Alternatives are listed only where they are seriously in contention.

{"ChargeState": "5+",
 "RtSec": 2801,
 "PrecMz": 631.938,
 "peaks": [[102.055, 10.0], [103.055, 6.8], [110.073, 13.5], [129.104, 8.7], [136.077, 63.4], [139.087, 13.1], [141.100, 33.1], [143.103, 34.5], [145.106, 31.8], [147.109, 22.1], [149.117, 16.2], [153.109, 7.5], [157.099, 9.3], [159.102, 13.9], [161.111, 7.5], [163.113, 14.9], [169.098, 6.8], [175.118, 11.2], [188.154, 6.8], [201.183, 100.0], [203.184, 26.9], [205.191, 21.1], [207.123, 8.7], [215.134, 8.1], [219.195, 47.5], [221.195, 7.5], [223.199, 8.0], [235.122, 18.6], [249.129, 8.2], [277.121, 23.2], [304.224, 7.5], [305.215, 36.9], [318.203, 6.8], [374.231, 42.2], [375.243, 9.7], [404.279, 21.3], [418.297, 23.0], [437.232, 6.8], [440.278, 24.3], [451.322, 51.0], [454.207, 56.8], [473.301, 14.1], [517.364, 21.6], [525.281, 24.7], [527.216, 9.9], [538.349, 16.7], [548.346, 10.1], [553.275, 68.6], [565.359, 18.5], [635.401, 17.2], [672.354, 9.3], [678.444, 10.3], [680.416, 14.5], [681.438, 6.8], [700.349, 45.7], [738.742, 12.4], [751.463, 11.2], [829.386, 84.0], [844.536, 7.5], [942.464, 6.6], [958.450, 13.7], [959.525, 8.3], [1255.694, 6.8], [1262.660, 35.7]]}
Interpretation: (+304.21)-C(+45.99)VFELPAENDK(+304.21)PHDVEINK(+304.21) - 0.99
Modifications: an iTRAQ 8-plex tag on the N-terminus, methylthio (MMTS) blocking on C1, an iTRAQ 8-plex tag on K11 and an iTRAQ 8-plex tag on K19
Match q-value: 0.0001
From protein: Vesicle-associated membrane protein-associated protein B/C (VAPB, O95292)
Location: 121-139
Taxon: Homo sapiens
Neutral mass: 3154.654 Da
Order not fixed by the main ion series: P6-K11, P12-E16
Annotation: 451.322 y1; 565.359 y2; 678.444 y3; 1255.694 y8; 738.742 y14^3; 454.207 b1; 553.275 b2; 700.349 b3; 829.386 b4; 942.464 b5; 525.281 a2; 672.354 a3; 102.055 imm. E; 110.073 imm. H; 305.215 intact tag

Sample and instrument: The sample analysed here came from Homo sapiens. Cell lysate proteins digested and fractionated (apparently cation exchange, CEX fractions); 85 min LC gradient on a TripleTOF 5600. Sample details: strain: Calu-3; material: cells. Protein cleavage by trypsin. These spectra were measured on TripleTOF 5600.